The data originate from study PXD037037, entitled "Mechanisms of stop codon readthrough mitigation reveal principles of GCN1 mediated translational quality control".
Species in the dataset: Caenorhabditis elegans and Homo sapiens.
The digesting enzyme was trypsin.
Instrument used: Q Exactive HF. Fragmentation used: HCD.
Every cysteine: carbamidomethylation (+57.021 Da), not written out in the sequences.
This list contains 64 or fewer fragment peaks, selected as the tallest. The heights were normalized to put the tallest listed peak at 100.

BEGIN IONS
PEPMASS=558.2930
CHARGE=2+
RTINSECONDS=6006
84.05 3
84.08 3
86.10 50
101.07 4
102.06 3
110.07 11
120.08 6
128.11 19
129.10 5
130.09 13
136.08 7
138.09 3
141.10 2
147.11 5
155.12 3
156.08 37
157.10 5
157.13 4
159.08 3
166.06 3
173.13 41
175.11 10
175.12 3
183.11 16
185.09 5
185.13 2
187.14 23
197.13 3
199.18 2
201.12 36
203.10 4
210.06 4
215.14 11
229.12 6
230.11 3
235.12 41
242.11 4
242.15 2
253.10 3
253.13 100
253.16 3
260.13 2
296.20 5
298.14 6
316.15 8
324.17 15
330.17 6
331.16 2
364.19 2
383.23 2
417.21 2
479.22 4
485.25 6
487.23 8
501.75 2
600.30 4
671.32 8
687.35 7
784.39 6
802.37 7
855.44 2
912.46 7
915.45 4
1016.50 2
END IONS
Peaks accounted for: 86.10 is imm L/I; 110.07 is imm H; 136.08 is imm Y; 156.08 is y1; 173.13 is a2; 183.11 is b2-H2O; 187.14 is int. TL-CO; 197.13 is int. TL-H2O; 201.12 is b2; 215.14 is int. TL; 229.12 is int. LD; 235.12 is y2-H2O; 253.13 is y2; 296.20 is b3-H2O; 298.14 is int. LDS-H2O; 316.15 is int. LDS; 324.17 is y3; 330.17 is int. TLD; 364.19 is int. SLY; 479.22 is int. DSLY; 487.23 is y4; 687.35 is y6; 802.37 is y7; 915.45 is y8; 1016.50 is y9
Matches:
- VTLDSLYAPH (confidence 99%)
Mods: none
Molecular formula: C51H78N12O16
Explained intensity: 72%
Backbone bonds with an ion: 8 of 9
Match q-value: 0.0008
From protein: Probable voltage-dependent anion-selective channel (vdac-1, Q21752)
Species: Caenorhabditis elegans
Precursor neutral mass: 1114.571 Da
Order not shown by the fragments: S5-L6